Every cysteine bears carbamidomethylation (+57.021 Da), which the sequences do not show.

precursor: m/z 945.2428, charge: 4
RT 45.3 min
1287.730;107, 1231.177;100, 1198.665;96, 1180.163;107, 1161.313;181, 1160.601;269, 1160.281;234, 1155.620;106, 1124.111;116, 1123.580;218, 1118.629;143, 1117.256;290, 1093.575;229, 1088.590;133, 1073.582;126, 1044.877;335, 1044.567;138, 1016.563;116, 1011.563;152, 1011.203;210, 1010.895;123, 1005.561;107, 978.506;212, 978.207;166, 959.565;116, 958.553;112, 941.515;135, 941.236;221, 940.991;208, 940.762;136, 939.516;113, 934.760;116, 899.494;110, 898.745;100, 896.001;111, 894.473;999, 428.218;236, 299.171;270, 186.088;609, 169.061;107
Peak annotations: y17++ at 894.473, y21++ at 1123.580, y26+++ at 939.516, y30+++ at 1093.575, y31+++ at 1117.256, y32+++ at 1160.281, b2+ at 186.088, b3+ at 299.171, b4+ at 428.218, b30+++ at 1044.567, y10-H2O+ at 1160.601, b2-NH3+ at 169.061
What it could be: {"ANLEAFTVDKDITLTNDKPATAIGVIGNFTDAERR isolated at M+1": "about even"}

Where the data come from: Derived from Homo sapiens. The digest was prepared with trypsin. Ions fragmented via HCD.